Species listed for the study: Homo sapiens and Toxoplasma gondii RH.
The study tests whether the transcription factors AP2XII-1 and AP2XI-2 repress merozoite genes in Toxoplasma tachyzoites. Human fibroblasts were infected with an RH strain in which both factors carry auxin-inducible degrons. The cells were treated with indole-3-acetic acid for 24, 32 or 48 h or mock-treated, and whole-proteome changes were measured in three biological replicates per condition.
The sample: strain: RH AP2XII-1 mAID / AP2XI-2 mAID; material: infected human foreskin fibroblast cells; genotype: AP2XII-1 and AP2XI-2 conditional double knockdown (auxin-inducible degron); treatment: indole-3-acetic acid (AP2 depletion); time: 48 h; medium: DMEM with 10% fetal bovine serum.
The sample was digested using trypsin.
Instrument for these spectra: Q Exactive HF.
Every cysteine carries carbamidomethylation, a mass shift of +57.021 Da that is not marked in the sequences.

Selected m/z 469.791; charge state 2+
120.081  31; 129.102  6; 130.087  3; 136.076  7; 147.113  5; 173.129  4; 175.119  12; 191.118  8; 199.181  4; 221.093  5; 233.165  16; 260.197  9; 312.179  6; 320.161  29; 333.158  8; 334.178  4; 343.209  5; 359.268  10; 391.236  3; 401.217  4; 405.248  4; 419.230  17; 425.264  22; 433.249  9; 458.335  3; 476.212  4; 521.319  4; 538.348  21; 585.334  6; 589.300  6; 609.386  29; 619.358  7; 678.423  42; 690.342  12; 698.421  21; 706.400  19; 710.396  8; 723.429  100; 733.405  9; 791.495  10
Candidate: FLGYVVLK (99%)
Molecular formula: C48H75N9O10; Calculated mass: 937.5637 Da; Intensity explained: 36%; Backbone bonds with an ion: 6 of 7; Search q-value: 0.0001
Peak labels:
678.423,y6+
120.081,imm(F)
320.161,internal GYV
419.230,internal GYVV
233.165,a2+
359.268,y3+
791.495,y7+
260.197,y2+
136.076,imm(Y)
129.102,y1-H2O+
147.113,y1+
334.178,internal LGY
458.335,y4+
130.087,y1-NH3+